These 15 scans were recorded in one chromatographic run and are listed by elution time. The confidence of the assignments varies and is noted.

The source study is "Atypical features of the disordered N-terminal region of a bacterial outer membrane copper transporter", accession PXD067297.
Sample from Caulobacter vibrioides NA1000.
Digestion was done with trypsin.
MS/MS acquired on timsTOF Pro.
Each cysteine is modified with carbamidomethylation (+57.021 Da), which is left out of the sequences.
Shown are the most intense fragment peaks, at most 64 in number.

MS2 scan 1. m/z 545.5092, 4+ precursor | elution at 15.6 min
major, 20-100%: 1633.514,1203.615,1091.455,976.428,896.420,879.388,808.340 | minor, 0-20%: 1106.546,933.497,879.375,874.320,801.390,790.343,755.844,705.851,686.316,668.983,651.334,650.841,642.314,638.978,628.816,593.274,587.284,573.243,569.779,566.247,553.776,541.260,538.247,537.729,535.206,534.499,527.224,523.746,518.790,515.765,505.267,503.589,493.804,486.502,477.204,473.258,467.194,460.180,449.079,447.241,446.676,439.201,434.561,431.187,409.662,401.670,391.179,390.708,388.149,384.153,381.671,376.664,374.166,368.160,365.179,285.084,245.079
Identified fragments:
- 896.420: y8
- 1106.546: y10 +PI
- 553.776: y10²⁺
- 1203.615: y11 +P
- 650.841: y12²⁺ +P
- 503.589: y14³⁺ +HA
- 808.340: b7
- 879.375: b8 +A
- 976.428: b9 +P
- 642.314: b12²⁺ +PPI
- 668.983: b19³⁺
- 391.179: y7-H2O²⁺
- 879.388: y8-NH3
- 790.343: b7-H2O
- 431.187: b8-H2O²⁺
- 541.260: p-NH3⁴⁺
- 477.204: internal MHHA
Best match: AGHHMHHAPPPIPTDHAAER
ID confidence: favoured, 80%

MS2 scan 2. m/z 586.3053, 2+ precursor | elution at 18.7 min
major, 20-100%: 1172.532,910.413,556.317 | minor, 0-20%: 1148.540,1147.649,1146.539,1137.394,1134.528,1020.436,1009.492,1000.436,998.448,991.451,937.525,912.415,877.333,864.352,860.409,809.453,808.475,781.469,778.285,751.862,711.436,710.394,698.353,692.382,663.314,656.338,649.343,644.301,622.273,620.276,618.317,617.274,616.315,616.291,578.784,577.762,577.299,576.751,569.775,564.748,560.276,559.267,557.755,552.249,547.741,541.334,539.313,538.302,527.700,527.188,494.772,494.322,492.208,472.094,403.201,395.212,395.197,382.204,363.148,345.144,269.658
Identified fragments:
- 363.148: y3 +QSE
- 616.291: y6 +PGV
- 556.317: b5
- 710.394: b7 +PG
- 809.453: b8 +V
- 937.525: b9 +Q
- 345.144: y3-H2O
- 538.302: b5-H2O
- 269.658: b5-H2O²⁺
- 692.382: b7-H2O
- 781.469: a8
- 577.299: p-H2O²⁺
- 382.204: internal PGVQ
Best match: RLNATPGVQSE
ID confidence: uncertain, 45%

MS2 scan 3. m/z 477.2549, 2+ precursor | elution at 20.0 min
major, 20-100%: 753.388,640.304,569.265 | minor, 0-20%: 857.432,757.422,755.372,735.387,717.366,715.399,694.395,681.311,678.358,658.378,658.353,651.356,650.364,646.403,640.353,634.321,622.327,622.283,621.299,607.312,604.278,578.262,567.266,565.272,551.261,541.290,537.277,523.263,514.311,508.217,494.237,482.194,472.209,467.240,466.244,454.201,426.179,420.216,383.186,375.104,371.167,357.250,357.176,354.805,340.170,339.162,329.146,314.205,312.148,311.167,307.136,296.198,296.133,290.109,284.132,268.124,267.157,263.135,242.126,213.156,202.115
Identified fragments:
- 284.132: y3 +AHG
- 371.167: y4 +S
- 472.209: y5 +T
- 569.265: y6 +P
- 640.304: y7 +A
- 753.388: y8 +L
- 314.205: b3 +TVL
- 454.201: y5-H2O
- 551.261: y6-H2O
- 622.283: y7-H2O
- 735.387: y8-H2O
- 296.198: b3-H2O
- 296.133: internal SAH
- 357.176: internal APTS
- 494.237: internal PTSAH
Best match: TVLAPTSAHG
ID confidence: secure, 99%
Modified residues: none
Monoisotopic mass: 952.4978 Da
Mass error: -2.7 ppm
Backbone bonds with an ion: 6 of 9
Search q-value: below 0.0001

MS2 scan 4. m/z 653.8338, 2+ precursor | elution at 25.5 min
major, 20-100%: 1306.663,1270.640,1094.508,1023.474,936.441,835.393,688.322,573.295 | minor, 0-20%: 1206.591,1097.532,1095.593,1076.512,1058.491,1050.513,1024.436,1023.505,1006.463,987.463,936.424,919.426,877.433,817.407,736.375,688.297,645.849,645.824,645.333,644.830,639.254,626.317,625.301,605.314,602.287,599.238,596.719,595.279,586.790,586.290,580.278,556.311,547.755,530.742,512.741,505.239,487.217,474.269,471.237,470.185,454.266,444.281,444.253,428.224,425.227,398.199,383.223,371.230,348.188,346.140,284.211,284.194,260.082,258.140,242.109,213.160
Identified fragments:
- 444.253: y4
- 573.295: y5 +E
- 688.322: y6 +D
- 835.393: y7 +F
- 936.441: y8 +T
- 1023.474: y9 +S
- 1094.508: y10 +A
- 547.755: y10²⁺
- 213.160: b2 +VI
- 284.194: b3 +A
- 371.230: b4 +S
- 919.426: y8-NH3
- 1006.463: y9-NH3
- 1076.512: y10-H2O
- 454.266: b5-H2O
- 644.830: p-H2O²⁺
- 645.333: p-NH3²⁺
- 1306.663: p
Best match: VIASTFDEPATR
ID confidence: secure, 99%
Modified residues: none
Monoisotopic mass: 1305.6565 Da
Mass error: -2.6 ppm
Backbone bonds with an ion: 7 of 11
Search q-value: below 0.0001

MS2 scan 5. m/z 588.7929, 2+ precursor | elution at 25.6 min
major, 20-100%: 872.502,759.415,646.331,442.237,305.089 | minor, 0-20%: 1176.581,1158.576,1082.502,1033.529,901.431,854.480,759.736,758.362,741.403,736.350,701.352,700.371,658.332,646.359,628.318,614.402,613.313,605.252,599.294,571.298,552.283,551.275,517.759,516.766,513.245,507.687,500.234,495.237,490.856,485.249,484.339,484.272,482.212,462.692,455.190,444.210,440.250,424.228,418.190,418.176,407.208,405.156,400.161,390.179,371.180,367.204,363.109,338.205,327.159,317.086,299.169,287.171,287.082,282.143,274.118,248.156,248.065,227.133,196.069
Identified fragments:
- 248.156: y2 +TK
- 442.237: y4 +GH
- 646.331: y6 +GF
- 759.415: y7 +I
- 872.502: y8 +L
- 516.766: y9²⁺ +C
- 305.089: b3 +GSC
- 418.176: b4 +L
- 367.204: y3-H2O
- 424.228: y4-H2O
- 571.298: y5-H2O
- 628.318: y6-H2O
- 741.403: y7-H2O
- 854.480: y8-H2O
- 551.275: y10-H2O²⁺
- 287.082: b3-H2O
- 400.161: b4-H2O
- 513.245: b5-H2O
- 390.179: a4
- 1176.581: p
Best match: GSCLIGFGHTK
ID confidence: secure, 99%
Modified residues: only the fixed ones
Monoisotopic mass: 1175.5757 Da
Mass error: -3.8 ppm
Backbone bonds with an ion: 6 of 10
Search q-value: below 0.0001

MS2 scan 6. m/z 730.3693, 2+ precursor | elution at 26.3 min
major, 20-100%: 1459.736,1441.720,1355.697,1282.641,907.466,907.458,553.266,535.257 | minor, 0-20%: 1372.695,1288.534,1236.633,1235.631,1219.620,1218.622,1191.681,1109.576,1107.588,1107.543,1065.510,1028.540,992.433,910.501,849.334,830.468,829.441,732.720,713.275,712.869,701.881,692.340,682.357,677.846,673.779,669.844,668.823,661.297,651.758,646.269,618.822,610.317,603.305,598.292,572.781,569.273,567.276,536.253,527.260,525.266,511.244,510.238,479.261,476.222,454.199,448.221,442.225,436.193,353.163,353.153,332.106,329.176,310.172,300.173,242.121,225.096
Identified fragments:
- 310.172: y2 +YK
- 569.273: y5 +GAM
- 682.357: y6 +I
- 907.466: y8 +PQ
- 1107.588: y10 +TV
- 1235.631: y11 +Q
- 1372.695: y12 +H
- 225.096: b2 +SH
- 353.153: b3 +Q
- 454.199: b4 +T
- 553.266: b5 +V
- 1218.622: y11-NH3
- 677.846: y12-H2O²⁺
- 436.193: b4-H2O
- 535.257: b5-H2O
- 536.253: b5-NH3
- 567.276: b11-NH3²⁺
- 329.176: internal QTV
- 598.292: internal PQIGAM
- 1219.620: y11-NH3+i
- 1236.633: y11+i
Best match: SHQTVPQIGAMYK
ID confidence: secure, 99%
Modified residues: none
Monoisotopic mass: 1458.7289 Da
Mass error: -3.3 ppm
Backbone bonds with an ion: 8 of 12
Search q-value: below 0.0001

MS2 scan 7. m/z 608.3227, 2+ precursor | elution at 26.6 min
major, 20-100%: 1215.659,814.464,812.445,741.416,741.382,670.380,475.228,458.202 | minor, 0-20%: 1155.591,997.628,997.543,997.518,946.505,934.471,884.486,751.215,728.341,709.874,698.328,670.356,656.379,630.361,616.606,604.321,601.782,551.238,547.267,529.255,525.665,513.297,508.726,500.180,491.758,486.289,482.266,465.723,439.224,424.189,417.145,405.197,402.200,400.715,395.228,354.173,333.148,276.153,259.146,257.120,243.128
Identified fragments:
- 276.153: y2 +EK
- 486.289: y4 +PL
- 670.380: y6 +PS
- 741.416: y7 +A
- 812.445: y8 +A
- 997.543: y10 +NA
- 475.228: b5
- 458.202: b5-NH3
- 395.228: internal PSPL
Best match: AFNAAAPSPLEK
ID confidence: secure, 99%
Modified residues: none
Monoisotopic mass: 1214.6295 Da
Mass error: +1.1 ppm
Backbone bonds with an ion: 6 of 11
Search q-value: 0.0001

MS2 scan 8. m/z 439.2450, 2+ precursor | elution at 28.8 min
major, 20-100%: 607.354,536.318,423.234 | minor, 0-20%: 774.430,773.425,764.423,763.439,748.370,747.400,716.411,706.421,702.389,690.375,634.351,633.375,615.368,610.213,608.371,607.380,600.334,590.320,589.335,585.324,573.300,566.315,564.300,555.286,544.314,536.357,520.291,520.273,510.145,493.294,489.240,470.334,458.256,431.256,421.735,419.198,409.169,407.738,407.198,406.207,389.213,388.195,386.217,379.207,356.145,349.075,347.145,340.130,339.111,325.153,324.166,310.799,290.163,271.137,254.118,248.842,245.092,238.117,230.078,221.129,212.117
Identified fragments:
- 423.234: y3 +FTR
- 536.318: y4 +I
- 607.354: y5 +A
- 706.421: y6 +V
- 763.439: y7 +G
- 271.137: b3 +NGV
- 406.207: y3-NH3
- 590.320: y5-NH3
- 324.166: b4-H2O
- 325.153: b4-NH3
Best match: NGVAIFTR
ID confidence: secure, 99%
Modified residues: none
Monoisotopic mass: 876.4818 Da
Mass error: -7.2 ppm
Backbone bonds with an ion: 5 of 7
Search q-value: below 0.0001

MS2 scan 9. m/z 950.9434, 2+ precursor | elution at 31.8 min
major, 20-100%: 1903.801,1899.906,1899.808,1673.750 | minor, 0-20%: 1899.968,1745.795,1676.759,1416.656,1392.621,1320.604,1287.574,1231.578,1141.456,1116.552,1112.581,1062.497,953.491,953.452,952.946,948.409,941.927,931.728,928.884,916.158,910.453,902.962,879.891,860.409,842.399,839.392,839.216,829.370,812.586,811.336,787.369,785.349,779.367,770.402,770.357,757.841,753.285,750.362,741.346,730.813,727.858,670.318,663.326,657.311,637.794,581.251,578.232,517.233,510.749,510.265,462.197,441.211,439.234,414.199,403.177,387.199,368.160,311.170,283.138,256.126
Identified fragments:
- 387.199: y3 +PDR
- 670.318: y6 +PAD
- 785.349: y7 +D
- 948.409: y8 +Y
- 1320.604: y11 +CVL
- 1673.750: y15
- 510.265: b6
- 741.346: b8 +AC
- 953.491: b10 +VL
- 1116.552: b11 +Y
- 1231.578: b12 +D
- 941.927: p-H2O²⁺
Best match: GVAPGQACVLYDPADPDR
ID confidence: favoured, 80%

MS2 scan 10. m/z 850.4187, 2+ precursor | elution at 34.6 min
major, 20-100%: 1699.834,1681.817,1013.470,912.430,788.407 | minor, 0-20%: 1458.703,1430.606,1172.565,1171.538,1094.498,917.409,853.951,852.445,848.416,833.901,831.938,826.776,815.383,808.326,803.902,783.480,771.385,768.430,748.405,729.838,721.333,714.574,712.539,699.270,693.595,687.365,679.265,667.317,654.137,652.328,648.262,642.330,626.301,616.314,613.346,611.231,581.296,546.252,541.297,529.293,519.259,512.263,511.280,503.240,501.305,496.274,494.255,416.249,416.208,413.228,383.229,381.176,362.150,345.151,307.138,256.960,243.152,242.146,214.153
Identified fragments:
- 815.383: y8
- 912.430: y9 +P
- 1013.470: y10 +T
- 1171.538: y12 +SA
- 1458.703: y15 +SSL
- 729.838: y15²⁺
- 242.146: b2 +QL
- 416.208: b4 +SS
- 529.293: b5 +L
- 687.365: b7 +SA
- 788.407: b8 +T
- 511.280: b5-H2O
- 512.263: b5-NH3
- 771.385: b8-NH3
- 214.153: a2
- 501.305: a5
- 1699.834: p
Best match: QLSSLSATPVGASMVHD
ID confidence: favoured, 80%

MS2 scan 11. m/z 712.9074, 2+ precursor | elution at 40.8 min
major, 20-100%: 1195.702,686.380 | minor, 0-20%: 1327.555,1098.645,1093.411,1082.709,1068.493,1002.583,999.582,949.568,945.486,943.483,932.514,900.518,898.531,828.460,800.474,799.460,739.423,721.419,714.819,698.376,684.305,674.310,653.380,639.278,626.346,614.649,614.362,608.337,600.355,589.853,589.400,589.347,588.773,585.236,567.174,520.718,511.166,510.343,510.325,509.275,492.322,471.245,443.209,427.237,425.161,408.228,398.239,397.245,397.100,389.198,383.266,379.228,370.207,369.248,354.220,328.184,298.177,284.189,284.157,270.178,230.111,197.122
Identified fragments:
- 686.380: y6
- 799.460: y7 +L
- 898.531: y8 +V
- 999.582: y9 +T
- 1098.645: y10 +V
- 1195.702: y11 +P
- 230.111: b2 +TQ
- 626.346: b6
- 739.423: b7 +L
- 949.568: b9 +PI
- 589.347: y11-H2O²⁺
- 653.380: y12-H2O²⁺
- 408.228: b4-H2O
- 509.275: b5-H2O
- 608.337: b6-H2O
- 721.419: b7-H2O
- 298.177: internal PVT
- 397.245: internal PVTV
- 510.325: internal PVTVL
Best match: TQPVTVLPISVDR
ID confidence: secure, 99%
Modified residues: none
Monoisotopic mass: 1423.8035 Da
Mass error: -2.3 ppm
Backbone bonds with an ion: 7 of 12
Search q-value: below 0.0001

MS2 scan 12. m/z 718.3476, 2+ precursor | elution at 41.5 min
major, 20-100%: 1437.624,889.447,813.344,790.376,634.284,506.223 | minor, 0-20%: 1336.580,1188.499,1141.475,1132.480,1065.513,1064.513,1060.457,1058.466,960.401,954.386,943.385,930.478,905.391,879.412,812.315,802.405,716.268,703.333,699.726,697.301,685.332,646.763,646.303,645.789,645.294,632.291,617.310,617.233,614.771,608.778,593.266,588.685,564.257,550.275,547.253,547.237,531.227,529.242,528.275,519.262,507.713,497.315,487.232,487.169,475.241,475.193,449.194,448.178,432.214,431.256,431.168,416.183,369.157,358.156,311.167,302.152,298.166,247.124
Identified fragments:
- 506.223: y5
- 634.284: y6 +Q
- 790.376: y8 +GV
- 889.447: y9 +V
- 448.178: b5
- 547.253: b6 +V
- 703.333: b8 +VG
- 802.405: b9 +V
- 930.478: b10 +Q
- 529.242: b6-H2O
- 685.332: b8-H2O
- 519.262: a6
Best match: SMTGAVVGVQPFGGE
ID confidence: probable, 90%
Modified residues: none
Monoisotopic mass: 1434.6813 Da
Mass error: -0.5 ppm
Backbone bonds with an ion: 6 of 14
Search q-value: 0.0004

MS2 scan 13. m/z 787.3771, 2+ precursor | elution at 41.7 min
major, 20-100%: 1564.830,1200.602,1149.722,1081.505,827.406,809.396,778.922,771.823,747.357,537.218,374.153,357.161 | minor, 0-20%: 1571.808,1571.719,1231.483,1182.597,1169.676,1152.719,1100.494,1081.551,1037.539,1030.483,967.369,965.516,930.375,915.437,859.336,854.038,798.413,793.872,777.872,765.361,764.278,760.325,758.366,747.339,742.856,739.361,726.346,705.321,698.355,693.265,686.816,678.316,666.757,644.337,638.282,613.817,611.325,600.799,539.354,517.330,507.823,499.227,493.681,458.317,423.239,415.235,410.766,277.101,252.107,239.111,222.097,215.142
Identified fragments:
- 277.101: y2 +EE
- 374.153: y3 +P
- 537.218: y4 +Y
- 747.357: y6 +PL
- 499.227: b4
- 726.346: b6 +NL
- 827.406: b7 +T
- 1037.539: b9 +PL
- 1200.602: b10 +Y
- 600.799: b10²⁺
- 809.396: b7-H2O
- 1182.597: b10-H2O
- 698.355: a6
Best match: VHFDNLTPLYPEE
ID confidence: secure, 99%
Modified residues: none
Monoisotopic mass: 1572.7460 Da
Mass error: -4.0 ppm
Backbone bonds with an ion: 6 of 12
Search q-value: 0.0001

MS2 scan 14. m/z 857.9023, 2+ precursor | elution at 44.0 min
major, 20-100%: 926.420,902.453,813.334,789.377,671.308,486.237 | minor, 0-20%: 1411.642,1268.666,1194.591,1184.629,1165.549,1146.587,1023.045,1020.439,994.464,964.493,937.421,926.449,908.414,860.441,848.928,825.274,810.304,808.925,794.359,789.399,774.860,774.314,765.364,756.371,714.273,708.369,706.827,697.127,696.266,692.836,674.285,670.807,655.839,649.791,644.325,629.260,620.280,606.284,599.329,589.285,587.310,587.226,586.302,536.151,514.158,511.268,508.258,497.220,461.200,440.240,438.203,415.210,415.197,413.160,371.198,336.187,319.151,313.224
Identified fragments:
- 789.377: y8
- 902.453: y9 +I
- 714.273: b7
- 813.334: b8 +V
- 926.420: b9 +I
- 1411.642: b14
- 696.266: b7-H2O
- 908.414: b9-H2O
- 415.197: internal PGLM[Oxidation]
- 486.237: internal PGLM[Oxidation]A
Best match: SGDNPDQVIPGLM[Oxidation]AVGE
ID confidence: favoured, 75%

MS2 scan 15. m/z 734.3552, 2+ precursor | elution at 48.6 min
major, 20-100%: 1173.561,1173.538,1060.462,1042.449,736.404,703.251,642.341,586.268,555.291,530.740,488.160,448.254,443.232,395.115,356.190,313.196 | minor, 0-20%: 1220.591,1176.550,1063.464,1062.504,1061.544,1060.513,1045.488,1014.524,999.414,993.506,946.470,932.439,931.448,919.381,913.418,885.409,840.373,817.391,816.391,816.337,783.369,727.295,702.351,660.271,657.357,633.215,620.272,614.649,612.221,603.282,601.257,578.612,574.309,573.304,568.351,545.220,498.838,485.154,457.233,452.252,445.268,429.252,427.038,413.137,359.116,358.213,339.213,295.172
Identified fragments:
- 358.213: b3 +IML
- 429.252: b4 +A
- 573.304: b6 +GS
- 816.391: b9 +GAD
- 1060.462: b11 +DE
- 1173.538: b12 +L
- 555.291: b6-H2O
- 913.418: b10-H2O
- 1042.449: b11-H2O
- 359.116: internal GADD
Best match: IMLAGSGADDELIY
ID confidence: probable, 85%
Modified residues: none
Monoisotopic mass: 1466.6963 Da
Mass error: -0.3 ppm
Backbone bonds with an ion: 6 of 13
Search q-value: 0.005